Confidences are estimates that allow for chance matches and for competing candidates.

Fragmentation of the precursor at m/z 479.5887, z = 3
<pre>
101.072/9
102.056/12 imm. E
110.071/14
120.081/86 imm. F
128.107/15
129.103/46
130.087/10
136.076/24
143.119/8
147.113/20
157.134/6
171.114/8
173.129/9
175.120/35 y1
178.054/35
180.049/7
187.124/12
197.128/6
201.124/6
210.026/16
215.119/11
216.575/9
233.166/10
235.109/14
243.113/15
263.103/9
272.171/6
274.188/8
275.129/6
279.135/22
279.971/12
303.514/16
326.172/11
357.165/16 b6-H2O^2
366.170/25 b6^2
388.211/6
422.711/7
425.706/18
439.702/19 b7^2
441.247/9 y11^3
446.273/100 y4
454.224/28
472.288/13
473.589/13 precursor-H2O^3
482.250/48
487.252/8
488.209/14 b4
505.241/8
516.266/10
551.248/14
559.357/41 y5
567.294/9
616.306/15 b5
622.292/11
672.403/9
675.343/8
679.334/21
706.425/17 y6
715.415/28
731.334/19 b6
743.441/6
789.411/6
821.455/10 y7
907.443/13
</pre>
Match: DRSEKDFLGTIR - near certain
Chemical formula: C61H101N19O21 | Monoisotopic mass: 1435.7419 Da | Error: +1.6 ppm | Matched intensity: 39% | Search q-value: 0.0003 | Residues the ladder does not order: R2-E4, G9-I11
Probably mixed in: HHIAGYLDFNQAAM(ox)EGK (4+), giving y1 147.113, b3 388.211, b5 516.266, y5 551.248, y6 622.292, b6 679.334, b8 907.443

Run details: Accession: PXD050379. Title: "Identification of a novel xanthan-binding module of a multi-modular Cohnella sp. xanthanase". The sample was obtained from Cohnella sp. Recorded for this sample: strain: 56 VKM B-36720; genome: JAZDQE000000000; material: culture supernatant (secretome); extract: in-gel tryptic digest. Proteins were cut into peptides with trypsin. Data were collected with HCD fragmentation on Q Exactive HF.